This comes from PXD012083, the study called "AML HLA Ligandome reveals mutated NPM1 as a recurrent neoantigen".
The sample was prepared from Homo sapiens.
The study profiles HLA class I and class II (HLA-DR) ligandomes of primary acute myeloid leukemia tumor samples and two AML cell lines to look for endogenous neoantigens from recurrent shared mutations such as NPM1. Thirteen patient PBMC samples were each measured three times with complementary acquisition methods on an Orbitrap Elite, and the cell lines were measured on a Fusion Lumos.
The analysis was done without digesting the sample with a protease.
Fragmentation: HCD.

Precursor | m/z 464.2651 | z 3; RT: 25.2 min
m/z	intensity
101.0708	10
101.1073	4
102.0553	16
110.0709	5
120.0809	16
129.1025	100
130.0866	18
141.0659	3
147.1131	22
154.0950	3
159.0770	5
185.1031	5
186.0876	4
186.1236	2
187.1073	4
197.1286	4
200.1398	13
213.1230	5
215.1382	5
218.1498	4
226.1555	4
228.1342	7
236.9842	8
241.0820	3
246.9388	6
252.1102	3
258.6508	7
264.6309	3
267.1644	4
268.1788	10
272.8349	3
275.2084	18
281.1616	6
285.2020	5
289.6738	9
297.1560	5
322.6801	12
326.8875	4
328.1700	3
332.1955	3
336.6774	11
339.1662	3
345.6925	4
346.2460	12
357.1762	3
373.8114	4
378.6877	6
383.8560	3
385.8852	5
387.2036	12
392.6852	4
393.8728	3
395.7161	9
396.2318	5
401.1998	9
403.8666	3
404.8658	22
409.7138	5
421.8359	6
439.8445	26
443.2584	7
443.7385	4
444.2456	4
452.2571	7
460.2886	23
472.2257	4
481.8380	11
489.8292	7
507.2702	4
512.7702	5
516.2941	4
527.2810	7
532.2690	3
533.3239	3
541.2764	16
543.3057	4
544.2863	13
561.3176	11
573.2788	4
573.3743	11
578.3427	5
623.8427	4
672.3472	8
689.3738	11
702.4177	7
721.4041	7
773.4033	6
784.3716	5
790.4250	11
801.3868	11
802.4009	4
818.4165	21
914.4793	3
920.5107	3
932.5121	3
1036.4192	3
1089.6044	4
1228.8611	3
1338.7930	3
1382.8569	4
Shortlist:
- KRFEQEINAKK, 99%
Modifications: none
Calculated mass: 1389.7728 Da
Intensity explained: 52%
Backbone bonds with an ion: 8 of 10
Protein: Serine/threonine-protein kinase 10 (STK10, O94804)
Location: 596-606
Precursor neutral mass: 1389.773 Da
Order taken from the database: K1-R2, F3-E4
Marked peaks:
  101.0708 imm Q
  101.1073 a1
  102.0553 imm E
  120.0809 imm F
  129.1025 y1-H2O
  130.0866 y1-NH3
  147.1131 y1
  268.1788 b2-NH3
  275.2084 y2
  281.1616 b4^2+
  285.2020 b2
  336.6774 b5-NH3^2+
  339.1662 int. EIN-H2O
  346.2460 y3
  357.1762 int. EIN
  401.1998 b6-NH3^2+
  409.7138 b6^2+
  443.2584 y4-NH3
  460.2886 y4
  533.3239 a4
  543.3057 b4-H2O
  544.2863 b4-NH3
  561.3176 b4
  573.3743 y5
  672.3472 b5-NH3
  689.3738 b5
  702.4177 y6
  790.4250 a6
  801.3868 b6-NH3
  818.4165 b6
  914.4793 b7-NH3